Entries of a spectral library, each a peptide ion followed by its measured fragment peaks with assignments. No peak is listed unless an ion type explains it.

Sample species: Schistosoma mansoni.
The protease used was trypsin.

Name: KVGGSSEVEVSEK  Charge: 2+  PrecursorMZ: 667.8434
101.108 84 a1
102.055 54 imm. E
129.102 999 y1-H2O
130.087 85 y1-NH3
147.113 113 y1
200.176 13 a2
210.160 23 b2-H2O
211.144 13 b2-NH3
217.082 14 internal SE
228.171 46 b2
258.145 24 y2-H2O
276.155 30 y2
363.187 135 y3
462.256 116 y4
591.300 96 y5
690.369 44 y6
716.395 22 a8
744.383 41 b8
855.420 24 b9-H2O
873.430 195 b9
906.438 76 y8
972.500 76 b10
1059.518 25 b11
1089.505 75 y11-H2O
1107.515 594 y11
1206.588 249 y12
Posterior probability: 0.99